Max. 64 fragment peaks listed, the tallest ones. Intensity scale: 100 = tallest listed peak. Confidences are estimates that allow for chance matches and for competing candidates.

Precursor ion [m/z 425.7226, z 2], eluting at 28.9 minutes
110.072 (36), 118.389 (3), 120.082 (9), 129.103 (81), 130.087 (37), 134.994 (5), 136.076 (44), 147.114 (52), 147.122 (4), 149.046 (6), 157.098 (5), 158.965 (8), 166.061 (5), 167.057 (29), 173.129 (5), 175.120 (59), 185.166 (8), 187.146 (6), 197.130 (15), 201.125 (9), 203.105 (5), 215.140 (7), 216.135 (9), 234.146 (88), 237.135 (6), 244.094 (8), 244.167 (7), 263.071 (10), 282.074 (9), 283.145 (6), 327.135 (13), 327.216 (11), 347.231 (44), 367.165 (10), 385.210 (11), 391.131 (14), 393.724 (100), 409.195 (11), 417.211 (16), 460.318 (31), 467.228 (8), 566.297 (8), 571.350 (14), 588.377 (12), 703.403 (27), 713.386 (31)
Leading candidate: M[Oxidation]DQIISK 0.99
PTMs: oxidation on M1 | Elemental formula: C35H63N9O13S | Precursor error: +4.7 ppm | Source protein: PiggyBac transposable element-derived protein 1 (PGBD1, Q96JS3) | Residues: 742-748 | Precursor neutral mass: 849.431 Da | Order not fixed by the main ion series: none
Identified fragments:
147.114	y1 +K
234.146	y2 +S
347.231	y3 +I
460.318	y4 +I
588.377	y5 +Q
703.403	y6 +D
263.071	b2 +M[Oxidation]D
391.131	b3 +Q
129.103	y1-H2O
130.087	y1-NH3
216.135	y2-H2O
571.350	y5-NH3
393.724	prec-CH4SO^2
417.211	prec-NH3^2

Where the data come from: Organism(s): Homo sapiens. Protein cleavage by trypsin. Precursor fragmentation: HCD.